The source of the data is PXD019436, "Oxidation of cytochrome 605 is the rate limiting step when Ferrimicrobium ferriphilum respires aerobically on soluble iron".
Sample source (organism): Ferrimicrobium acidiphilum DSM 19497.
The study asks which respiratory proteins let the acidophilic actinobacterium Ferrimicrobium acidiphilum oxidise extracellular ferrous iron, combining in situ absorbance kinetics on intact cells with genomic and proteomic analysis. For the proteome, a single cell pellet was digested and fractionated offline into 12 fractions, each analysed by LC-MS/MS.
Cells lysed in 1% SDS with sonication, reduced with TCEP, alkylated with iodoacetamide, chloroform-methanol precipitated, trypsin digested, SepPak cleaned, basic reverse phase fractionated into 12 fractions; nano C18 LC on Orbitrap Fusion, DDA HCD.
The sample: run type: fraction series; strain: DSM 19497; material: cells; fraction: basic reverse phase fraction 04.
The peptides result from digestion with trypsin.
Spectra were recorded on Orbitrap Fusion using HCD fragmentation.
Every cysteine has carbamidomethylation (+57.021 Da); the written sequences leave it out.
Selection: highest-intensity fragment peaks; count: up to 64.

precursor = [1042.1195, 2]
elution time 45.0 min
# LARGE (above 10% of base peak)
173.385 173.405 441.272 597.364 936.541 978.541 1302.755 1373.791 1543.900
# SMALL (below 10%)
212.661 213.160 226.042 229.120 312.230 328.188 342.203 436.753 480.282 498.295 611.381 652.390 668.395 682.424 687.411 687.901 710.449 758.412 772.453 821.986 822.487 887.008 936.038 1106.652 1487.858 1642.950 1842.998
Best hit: LVVEVGIAPVKPAEFVIFR (high)
Monoisotopic mass: 2082.2241 Da
Backbone bonds with an ion: 9 of 18
Protein: Phage tail sheath protein (FEAC_28460, A0A0D8FR14)
Order not fixed by the main ion series: L1-V2, P9-V10, P12-R19
Annotation:
- 1302.76: y11
- 1373.79: y12
- 1543.90: y14
- 978.54: y8
- 936.54: y17^2+ iso1
- 441.27: b4
- 597.36: b6
- 822.49: y15^2+ iso1
- 936.04: y17^2+
- 213.16: b2
- 1106.65: y9
- 1642.95: y15
- 772.45: y14^2+
- 328.19: internal-VVE
- 710.45: b7
- 229.12: internal-VE
- 687.41: y12^2+
- 821.99: y15^2+
- 312.23: b3